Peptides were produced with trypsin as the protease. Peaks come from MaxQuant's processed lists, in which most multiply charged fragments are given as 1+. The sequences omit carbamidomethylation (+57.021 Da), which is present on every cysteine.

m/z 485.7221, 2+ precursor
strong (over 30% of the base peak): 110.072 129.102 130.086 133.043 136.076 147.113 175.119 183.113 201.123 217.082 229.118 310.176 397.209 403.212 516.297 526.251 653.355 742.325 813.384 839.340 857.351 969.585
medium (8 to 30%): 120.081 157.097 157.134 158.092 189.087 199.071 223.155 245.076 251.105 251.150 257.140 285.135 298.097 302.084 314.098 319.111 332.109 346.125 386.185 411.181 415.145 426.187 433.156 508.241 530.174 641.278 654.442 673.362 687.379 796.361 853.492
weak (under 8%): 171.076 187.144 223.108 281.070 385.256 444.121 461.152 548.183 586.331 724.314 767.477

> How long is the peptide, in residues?
Residues: 8.

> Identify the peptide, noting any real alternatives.
1. LDTDESYK [0.99]

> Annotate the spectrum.
y1	147.11
y2	310.18
y3	397.21
y4	526.25
y5	641.28
y6	742.33
y7	857.35
b2	229.12
y1-H2O	129.10
y1-NH3	130.09
y4-H2O	508.24
y6-H2O	724.31
y7-H2O	839.34
a2	201.12
internal DTD-H2O	314.10
internal DTD	332.11
internal TDE	346.13
internal TDES	433.16
internal DTDE	461.15
immonium Y	136.08

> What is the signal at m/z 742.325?
The ion y6 gives the peak at m/z 742.325; it corresponds to the last 6 residues (TDESYK), charge 1+.

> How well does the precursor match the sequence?
The calculated m/z equals 485.7218; accordingly, the error equals +0.6 ppm.

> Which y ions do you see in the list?
y1, y2, y3, y4, y5, y6 and y7.